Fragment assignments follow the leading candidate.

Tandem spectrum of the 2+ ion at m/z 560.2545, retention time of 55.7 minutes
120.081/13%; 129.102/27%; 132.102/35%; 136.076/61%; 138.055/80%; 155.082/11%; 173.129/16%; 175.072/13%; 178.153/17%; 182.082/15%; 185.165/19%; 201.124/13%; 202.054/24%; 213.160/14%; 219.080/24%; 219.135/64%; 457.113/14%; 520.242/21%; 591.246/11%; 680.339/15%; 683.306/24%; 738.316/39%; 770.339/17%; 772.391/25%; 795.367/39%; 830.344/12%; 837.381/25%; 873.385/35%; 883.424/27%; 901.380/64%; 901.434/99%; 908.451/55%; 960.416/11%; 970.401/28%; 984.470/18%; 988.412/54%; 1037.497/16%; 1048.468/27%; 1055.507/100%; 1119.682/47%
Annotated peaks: 120.081 [Imm-F], 132.102 [y1+], 136.076 [Imm-Y], 155.082 [b2-CH4SO+], 201.124 [y2-H2O+], 219.080 [b2+], 219.135 [y2+], 520.242 [internal EDKF], 591.246 [b5+], 738.316 [b6+], 772.391 [y6+], 837.381 [b7-CH4SO+], 873.385 [a7+], 883.424 [y7-H2O+], 901.380 [b7+], 901.434 [y7+], 960.416 [a8+], 970.401 [b8-H2O+], 984.470 [y8-CH4SO+], 988.412 [b8+], 1048.468 [y8+]
Call: AM[Oxidation]EDKFYSL (0.99)
Modifications: oxidation on M2
Formula: C50H74N10O17S
Precursor error: -0.9 ppm
Bonds covered: 7 of 8
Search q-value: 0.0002
Protein match: E3 ubiquitin-protein ligase DZIP3 (DZIP3, Q86Y13)
Location: 714-722

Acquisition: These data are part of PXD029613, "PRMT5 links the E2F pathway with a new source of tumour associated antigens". In terms of species, the sample is from Homo sapiens. Sample details: strain: HCT116; material: colon cancer cells. No protease was added before measurement. The mass spectrometer used for acquisition was Orbitrap Fusion Lumos.